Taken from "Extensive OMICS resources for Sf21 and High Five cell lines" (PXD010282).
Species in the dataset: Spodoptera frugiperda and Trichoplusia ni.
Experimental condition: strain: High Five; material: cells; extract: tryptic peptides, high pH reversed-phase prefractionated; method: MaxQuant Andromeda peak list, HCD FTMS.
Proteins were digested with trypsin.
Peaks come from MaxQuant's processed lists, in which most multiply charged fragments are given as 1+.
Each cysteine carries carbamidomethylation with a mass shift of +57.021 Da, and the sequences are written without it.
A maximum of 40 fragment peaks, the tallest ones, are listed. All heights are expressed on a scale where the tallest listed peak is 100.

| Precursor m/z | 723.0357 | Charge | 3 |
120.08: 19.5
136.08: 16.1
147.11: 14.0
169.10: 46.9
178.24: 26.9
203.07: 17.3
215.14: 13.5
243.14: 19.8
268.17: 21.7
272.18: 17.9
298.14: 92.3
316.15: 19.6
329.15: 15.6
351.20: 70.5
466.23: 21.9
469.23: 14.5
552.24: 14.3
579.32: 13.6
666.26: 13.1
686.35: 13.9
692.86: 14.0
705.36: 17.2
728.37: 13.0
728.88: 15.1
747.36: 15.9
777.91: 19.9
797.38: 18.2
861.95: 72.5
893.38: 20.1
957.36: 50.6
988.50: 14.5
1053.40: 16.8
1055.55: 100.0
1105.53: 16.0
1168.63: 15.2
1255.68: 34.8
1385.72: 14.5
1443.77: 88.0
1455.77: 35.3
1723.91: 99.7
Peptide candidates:
#1 DSIEPAVAESLSNFKLN(+0.98)GFK (confidence 0.98)
Molecular formula: C97H151N23O33 | Monoisotopic mass: 2166.0845 Da | Precursor mass error: +0.4 ppm | Share of listed intensity explained: 54% | Bonds covered: 13 of 19 | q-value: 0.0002
Peak labels: {"Imm-F": 120.08, "y1": 147.11, "int(PA)": 169.10, "b2": 203.07, "int(PAV)": 268.17, "b3-H2O": 298.14, "b3": 316.15, "y3": 351.20, "y4": 466.23, "y5": 579.32, "y12^2": 692.86, "y13^2": 728.37, "y14^2": 777.91, "y16^2": 861.95, "y9": 1055.55, "y10": 1168.63, "y11": 1255.68, "y13": 1455.77}